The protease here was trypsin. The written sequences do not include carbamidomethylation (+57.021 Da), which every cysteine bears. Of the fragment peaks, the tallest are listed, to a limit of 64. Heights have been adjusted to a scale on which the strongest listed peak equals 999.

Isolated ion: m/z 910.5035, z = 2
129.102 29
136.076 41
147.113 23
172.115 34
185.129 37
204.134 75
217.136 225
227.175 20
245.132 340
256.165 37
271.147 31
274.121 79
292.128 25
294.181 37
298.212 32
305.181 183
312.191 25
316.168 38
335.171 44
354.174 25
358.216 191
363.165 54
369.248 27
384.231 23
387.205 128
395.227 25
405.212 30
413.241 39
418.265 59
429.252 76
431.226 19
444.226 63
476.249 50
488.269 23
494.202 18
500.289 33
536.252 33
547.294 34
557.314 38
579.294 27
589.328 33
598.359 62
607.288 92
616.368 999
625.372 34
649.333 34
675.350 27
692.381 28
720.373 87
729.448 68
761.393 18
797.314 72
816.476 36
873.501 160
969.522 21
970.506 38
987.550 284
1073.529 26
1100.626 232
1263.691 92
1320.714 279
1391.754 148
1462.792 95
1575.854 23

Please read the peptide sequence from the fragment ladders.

From precursor m/z 910.5035 and charge 2+, the neutral mass comes to 1818.992 Da.

From a start of water plus a proton (19.018), the y ions read from the C-terminal end:
y1 147.113: +128.095 = K
y2 204.134: +57.021 = G
y3 305.181: +101.047 = T
y4 418.265: +113.084 = L/I
y6 616.368: +198.103 = a gap, perhaps P + T
y7 729.448: +113.080 = L/I
y8 816.476: +87.028 = S
y9 873.501: +57.025 = G
y10 987.550: +114.049 = N
y11 1100.626: +113.076 = L/I
y12 1263.691: +163.065 = Y
y13 1320.714: +57.023 = G
y14 1391.754: +71.040 = A
y15 1462.792: +71.038 = A
Remaining mass between the last y ion and MH+: 357.21 = a gap (residues unknown)

Start at 1.007 (a proton) and follow the b series from the N-terminus:
b2 245.132: +244.125 = a gap, perhaps F + P, or L/I + M
b3 358.216: +113.084 = L/I
b4 429.252: +71.036 = A
b5 500.289: +71.037 = A
b6 557.314: +57.025 = G
b7 720.373: +163.059 = Y

These singly charged ions give only part of the sequence: [244.125 Da]LAAGYLNGSL[198.103 Da]LTGK. Each L may be isoleucine.

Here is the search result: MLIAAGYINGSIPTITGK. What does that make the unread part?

244.125 Da is ML, whose residues add up to 244.125.
198.103 Da is PT, whose residues add up to 198.100.
The peptide's calculated mass is 1818.991 Da.

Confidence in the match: 0.99
Annotated peaks:
147.11: y1 +K
204.13: y2 +G
305.18: y3 +T
418.27: y4 +I
616.37: y6 +PT
729.45: y7 +I
816.48: y8 +S
873.50: y9 +G
987.55: y10 +N
1100.63: y11 +I
1263.69: y12 +Y
1320.71: y13 +G
1391.75: y14 +A
1462.79: y15 +A
245.13: b2 +ML
358.22: b3 +I
429.25: b4 +A
500.29: b5 +A
557.31: b6 +G
720.37: b7 +Y
129.10: y1-H2O
598.36: y6-H2O
217.14: a2
692.38: a7
185.13: int. IA
227.18: int. LI
256.17: int. IAA
292.13: int. AGY
294.18: int. IPT-H2O
298.21: int. LIA
312.19: int. IPT
363.17: int. AAGY
369.25: int. LIAA
405.21: int. AGYI
413.24: int. PTIT
136.08: Y immonium